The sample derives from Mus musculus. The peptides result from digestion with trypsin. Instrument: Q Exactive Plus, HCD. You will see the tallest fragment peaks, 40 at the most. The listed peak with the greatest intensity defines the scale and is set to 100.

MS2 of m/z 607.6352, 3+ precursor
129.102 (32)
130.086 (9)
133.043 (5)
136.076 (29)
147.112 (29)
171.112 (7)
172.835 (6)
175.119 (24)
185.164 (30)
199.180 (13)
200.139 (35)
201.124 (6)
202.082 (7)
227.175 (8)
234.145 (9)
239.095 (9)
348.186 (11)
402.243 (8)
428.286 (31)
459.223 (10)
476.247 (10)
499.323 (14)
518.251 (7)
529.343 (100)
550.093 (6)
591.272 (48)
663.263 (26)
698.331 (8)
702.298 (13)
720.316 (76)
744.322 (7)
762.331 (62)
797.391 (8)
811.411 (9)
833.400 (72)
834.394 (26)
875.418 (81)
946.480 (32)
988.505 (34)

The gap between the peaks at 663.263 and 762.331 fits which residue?
The difference is 99.068, which corresponds to valine (V), residue mass 99.068.

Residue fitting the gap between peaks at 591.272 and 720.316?
The two peaks differ by 129.044; this matches glutamate (E), residue mass 129.043.

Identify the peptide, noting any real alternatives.
KM[+15.9949]EEEVLLLEDQNSK - 99%

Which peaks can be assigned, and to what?
129.10 = y1-H2O; 130.09 = y1-NH3; 147.11 = y1; 199.18 = LL-CO internal; 202.08 = NS internal; 227.18 = LL internal; 234.15 = y2; 348.19 = y3; 459.22 = y4-NH3; 476.25 = y4; 591.27 = y5; 663.26 = b5; 698.33 = b6-CH4SO; 702.30 = y6-H2O; 720.32 = y6; 744.32 = b6-H2O; 762.33 = b6; 833.40 = y7; 875.42 = b7; 946.48 = y8; 988.51 = b8

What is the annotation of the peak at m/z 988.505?
mz=988.505; ion=b8; description=the first 8 residues (KMEEEVLL), charge 1+

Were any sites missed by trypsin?
The sequence shows 1: after K1.

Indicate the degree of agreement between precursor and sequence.
-2.0 ppm, based on a calculated m/z of 607.6364.

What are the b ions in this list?
b5, b6, b7 and b8.